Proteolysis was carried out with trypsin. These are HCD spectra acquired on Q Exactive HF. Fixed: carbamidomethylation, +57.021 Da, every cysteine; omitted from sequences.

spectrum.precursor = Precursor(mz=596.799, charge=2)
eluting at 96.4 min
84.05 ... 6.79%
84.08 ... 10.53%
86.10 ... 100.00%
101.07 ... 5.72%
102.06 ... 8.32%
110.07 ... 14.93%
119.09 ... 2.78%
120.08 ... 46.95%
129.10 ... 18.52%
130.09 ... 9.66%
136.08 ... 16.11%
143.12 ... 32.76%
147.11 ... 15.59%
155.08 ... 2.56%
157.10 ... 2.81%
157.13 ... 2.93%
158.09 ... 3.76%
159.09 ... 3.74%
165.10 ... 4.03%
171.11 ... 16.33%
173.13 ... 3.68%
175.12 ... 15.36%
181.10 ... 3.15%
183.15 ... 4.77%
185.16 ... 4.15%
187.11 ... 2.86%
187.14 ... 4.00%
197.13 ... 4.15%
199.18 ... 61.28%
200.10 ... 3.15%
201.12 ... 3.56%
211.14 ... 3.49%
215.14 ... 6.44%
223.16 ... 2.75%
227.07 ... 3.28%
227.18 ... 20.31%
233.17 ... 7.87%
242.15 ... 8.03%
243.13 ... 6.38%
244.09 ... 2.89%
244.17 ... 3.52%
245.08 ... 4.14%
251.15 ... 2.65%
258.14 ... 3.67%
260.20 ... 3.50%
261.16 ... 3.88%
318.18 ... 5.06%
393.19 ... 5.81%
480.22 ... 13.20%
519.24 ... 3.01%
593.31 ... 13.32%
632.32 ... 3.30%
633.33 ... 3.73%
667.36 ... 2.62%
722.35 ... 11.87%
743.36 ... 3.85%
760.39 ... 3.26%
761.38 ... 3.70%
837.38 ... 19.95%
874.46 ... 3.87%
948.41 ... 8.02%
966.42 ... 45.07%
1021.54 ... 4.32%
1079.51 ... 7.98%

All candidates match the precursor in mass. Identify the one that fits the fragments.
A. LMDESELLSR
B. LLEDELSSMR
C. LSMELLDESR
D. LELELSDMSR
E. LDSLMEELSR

The answer is LLEDELSSMR, option B.

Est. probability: 0.99
Assignments: 84.05: Imm-E-H2O, 86.10: Imm-L/I, 102.06: Imm-E, 158.09: y1-NH3, 173.13: internal LS-CO, 175.12: y1, 199.18: a2, 201.12: internal LS, 215.14: internal LE-CO, 227.07: internal ED-H2O, 227.18: b2, 243.13: internal LE, 245.08: internal ED, 393.19: y3, 480.22: y4, 593.31: y5, 722.35: y6, 837.38: y7, 948.41: y8-H2O, 966.42: y8, 1079.51: y9